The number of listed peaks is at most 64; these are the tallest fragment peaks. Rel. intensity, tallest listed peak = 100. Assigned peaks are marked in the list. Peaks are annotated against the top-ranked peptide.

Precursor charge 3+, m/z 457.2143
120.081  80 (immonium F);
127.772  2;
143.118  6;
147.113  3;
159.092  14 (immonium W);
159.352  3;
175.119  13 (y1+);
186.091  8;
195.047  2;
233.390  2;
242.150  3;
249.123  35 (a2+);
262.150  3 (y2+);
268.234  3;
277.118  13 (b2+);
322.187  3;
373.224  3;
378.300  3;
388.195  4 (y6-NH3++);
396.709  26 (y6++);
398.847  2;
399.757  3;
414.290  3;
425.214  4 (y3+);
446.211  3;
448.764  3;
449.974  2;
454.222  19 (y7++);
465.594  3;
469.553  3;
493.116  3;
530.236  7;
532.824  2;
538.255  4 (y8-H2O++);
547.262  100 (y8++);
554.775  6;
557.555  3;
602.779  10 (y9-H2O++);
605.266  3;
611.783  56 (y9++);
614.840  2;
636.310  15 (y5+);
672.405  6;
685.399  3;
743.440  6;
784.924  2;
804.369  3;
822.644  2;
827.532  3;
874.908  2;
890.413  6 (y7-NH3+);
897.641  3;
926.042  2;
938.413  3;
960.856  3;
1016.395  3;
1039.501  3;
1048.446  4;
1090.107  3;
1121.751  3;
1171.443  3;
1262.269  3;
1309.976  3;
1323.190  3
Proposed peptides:
1. FEWDRPNYSR (0.99)
PTMs: none
Chemical formula: C62H84N18O18
Precursor error: -0.0 ppm
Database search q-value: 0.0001

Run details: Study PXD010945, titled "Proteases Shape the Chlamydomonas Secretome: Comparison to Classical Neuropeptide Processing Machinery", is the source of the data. Species: Chlamydomonas reinhardtii. Experimental condition: material: soluble secretome of mating gametes; extract: SDS-PAGE gel slice, tryptic digest. The protease here was trypsin. Run on Orbitrap Fusion.